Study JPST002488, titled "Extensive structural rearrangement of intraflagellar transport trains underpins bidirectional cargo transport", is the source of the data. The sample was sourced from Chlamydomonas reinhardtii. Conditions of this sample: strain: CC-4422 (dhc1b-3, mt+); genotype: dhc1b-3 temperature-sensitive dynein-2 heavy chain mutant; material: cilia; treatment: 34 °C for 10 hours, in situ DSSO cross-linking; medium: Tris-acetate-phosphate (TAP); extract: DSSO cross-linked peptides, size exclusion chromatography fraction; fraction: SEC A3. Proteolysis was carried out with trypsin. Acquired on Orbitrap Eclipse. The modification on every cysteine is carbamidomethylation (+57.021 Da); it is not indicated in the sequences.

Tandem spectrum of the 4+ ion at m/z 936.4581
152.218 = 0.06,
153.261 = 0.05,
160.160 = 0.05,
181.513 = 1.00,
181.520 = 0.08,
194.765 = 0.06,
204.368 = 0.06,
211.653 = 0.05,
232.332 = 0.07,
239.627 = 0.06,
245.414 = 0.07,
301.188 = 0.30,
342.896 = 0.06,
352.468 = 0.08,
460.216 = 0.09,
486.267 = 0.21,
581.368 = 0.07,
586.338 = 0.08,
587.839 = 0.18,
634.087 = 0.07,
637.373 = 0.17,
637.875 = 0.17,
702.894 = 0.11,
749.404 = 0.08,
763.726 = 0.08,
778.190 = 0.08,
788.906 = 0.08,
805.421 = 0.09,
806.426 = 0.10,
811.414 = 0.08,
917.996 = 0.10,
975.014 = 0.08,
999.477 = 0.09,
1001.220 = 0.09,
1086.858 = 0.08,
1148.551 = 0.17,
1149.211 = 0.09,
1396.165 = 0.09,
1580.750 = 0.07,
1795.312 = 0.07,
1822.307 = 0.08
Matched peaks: 301.188 y3 +PGK; 486.267 y6 +GGA; 805.421 y9 +GYV; 587.839 b12++; 637.373 b13++ +V; 702.894 b14++ +M; 811.414 b16++ +GC; 1396.165 b28++; 637.875 b13++ 13C
Suggested sequence: TRTGHLPGVAIAVMGCIVNGPGEMADADFGYVGGAPGK (prob. 0.60)